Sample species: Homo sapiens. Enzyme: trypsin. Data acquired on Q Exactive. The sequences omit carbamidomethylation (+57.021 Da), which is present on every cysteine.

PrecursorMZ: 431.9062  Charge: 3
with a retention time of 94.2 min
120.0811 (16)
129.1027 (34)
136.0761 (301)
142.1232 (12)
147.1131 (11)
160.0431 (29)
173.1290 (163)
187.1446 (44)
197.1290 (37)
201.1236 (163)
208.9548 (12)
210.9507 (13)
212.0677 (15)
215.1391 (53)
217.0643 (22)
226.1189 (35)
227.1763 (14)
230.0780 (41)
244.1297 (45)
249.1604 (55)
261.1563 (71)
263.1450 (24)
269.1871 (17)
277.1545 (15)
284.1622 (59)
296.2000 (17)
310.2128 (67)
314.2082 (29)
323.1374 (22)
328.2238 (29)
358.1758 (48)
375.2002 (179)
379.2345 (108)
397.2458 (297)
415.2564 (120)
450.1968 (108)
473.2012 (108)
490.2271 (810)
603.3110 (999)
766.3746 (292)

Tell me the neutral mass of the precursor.
1292.697 Da, which is the difference m/z − 1.00728 multiplied by 3.

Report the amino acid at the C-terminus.
Lysine, symbol K.

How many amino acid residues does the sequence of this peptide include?
Its length is 11 residues.

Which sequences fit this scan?
SLLTLYLDNNK
Estimated confidence: 0.99

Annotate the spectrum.
147.11 = y(1)+ +K, 261.16 = y(2)+ +N, 375.20 = y(3)+ +N, 490.23 = y(4)+ +D, 603.31 = y(5)+ +L, 766.37 = y(6)+ +Y, 201.12 = b(2)+ +SL, 314.21 = b(3)+ +L, 415.26 = b(4)+ +T, 129.10 = y(1)-H2O+, 244.13 = y(2)-NH3+, 358.18 = y(3)-NH3+, 473.20 = y(4)-NH3+, 296.20 = b(3)-H2O+, 397.25 = b(4)-H2O+, 173.13 = a(2)+, 187.14 = int LT-CO, 197.13 = int LT-H2O, 215.14 = int LT, 227.18 = int LL, 230.08 = int DN, 249.16 = int LY-CO, 277.15 = int LY, 310.21 = int LLT-H2O, 328.22 = int LLT, 136.08 = imm(Y)

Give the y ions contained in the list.
y1, y2, y3, y4, y5 and y6.

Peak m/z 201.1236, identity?
m/z: 201.1236 | Ion: b(2)+ | Description: the first 2 residues (SL), charge 1+

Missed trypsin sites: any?
No, none.